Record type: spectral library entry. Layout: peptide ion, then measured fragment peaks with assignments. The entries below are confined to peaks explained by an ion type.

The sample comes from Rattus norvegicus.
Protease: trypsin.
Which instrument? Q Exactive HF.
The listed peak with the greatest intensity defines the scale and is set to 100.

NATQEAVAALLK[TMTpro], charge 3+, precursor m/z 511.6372
157.134 3 internal-AL-28
158.092 8 a2
171.113 1 internal-AV
185.128 2 internal-AL
186.087 6 b2
199.180 4 internal-LL-28
212.103 1 internal-TQ-18
227.175 1 internal-LL
230.114 4 internal-TQ
242.150 2 internal-AVA
256.165 1 internal-AAL
258.108 3 internal-QE
269.124 3 b3-18
287.135 1 b3
300.153 1 internal-EAV
305.214 6 cleaved tag
311.134 2 internal-QEA-18
329.146 5 internal-QEA
359.156 3 internal-TQE
397.184 1 b4-18
430.193 4 internal-ATQE
451.320 100 y1
527.207 1 b5-17
544.236 7 b5
564.404 69 y2
597.263 4 b6-18
598.244 4 b6-17
615.273 19 b6
677.488 13 y3
696.331 3 b7-18
697.315 5 b7-17
714.341 16 b7
748.525 7 y4
767.369 4 b8-18
768.354 7 b8-17
785.379 13 b8
819.562 5 y5
838.405 2 b9-18
839.394 5 b9-17
856.416 6 b9
Match confidence: confident, 99%